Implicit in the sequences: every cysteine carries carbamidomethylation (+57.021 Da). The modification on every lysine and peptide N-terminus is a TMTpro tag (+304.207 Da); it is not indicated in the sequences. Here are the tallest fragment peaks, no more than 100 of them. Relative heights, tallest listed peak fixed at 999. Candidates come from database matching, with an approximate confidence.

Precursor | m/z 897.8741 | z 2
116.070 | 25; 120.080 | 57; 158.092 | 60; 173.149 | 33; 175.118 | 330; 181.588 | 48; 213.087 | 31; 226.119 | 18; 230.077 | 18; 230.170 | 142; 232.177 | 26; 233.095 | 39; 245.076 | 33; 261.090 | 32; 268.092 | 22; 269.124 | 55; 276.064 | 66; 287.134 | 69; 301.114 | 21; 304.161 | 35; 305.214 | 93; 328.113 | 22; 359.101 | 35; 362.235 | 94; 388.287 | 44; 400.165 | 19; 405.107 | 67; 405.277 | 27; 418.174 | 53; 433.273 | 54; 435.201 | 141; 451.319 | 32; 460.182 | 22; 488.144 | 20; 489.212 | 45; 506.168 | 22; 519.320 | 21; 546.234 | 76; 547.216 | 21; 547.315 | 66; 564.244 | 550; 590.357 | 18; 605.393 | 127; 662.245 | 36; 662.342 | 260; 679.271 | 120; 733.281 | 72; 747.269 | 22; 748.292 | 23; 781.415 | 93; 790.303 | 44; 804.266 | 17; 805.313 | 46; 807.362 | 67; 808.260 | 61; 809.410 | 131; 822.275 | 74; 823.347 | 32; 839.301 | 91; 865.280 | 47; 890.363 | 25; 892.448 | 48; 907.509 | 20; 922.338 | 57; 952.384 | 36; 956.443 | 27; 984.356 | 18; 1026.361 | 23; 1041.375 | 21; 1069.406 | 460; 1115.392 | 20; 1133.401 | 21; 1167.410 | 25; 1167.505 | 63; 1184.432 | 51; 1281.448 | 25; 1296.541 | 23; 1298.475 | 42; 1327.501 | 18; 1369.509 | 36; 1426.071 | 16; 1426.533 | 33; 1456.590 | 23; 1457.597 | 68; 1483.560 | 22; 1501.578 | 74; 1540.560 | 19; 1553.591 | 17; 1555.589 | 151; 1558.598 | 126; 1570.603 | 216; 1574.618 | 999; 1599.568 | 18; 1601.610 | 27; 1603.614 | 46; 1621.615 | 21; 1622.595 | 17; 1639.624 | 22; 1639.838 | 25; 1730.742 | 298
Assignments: 120.080 Imm-F, 158.092 y1-NH3, 175.118 y1, 287.134 y2-NH3, 301.114 internal-AND, 304.161 y2, 305.214 whole tag, 362.235 b1, 405.107 internal-CDE, 405.277 a2, 418.174 y3-NH3, 433.273 b2, 435.201 y3, 519.320 a3, 546.234 y4-H2O, 547.216 y4-NH3, 547.315 b3, 564.244 y4, 662.245 y5-NH3, 662.342 b4, 679.271 y5, 781.415 a5, 809.410 b5, 822.275 y6-NH3, 839.301 y6, 892.448 b6-CH4SO, 922.338 y7-CH4SO, 956.443 b6, 1069.406 y8-CH4SO, 1115.392 y8-H2O, 1133.401 y8, 1167.505 b8-CH4SO, 1184.432 y9-CH4SO, 1296.541 b9-CH4SO, 1298.475 y10-CH4SO, 1369.509 y11-CH4SO, 1603.614 b11-NH3
Hits:
1. GANDFM(ox)CDEMER (confidence 0.99)
PTMs: oxidation on M6 | Formula: C65[13C]7H112N18[15N]2O27S3 | Share of listed intensity explained: 48% | Measured neutral mass: 1793.734 Da | Residues the ladder does not order: none

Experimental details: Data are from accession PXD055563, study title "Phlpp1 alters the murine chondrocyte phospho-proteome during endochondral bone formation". The sample under study is from Mus musculus. The sample: material: chondrocytes; extract: total protein (unenriched); fraction: 07. Protease used: trypsin. MS used: Orbitrap Fusion Lumos.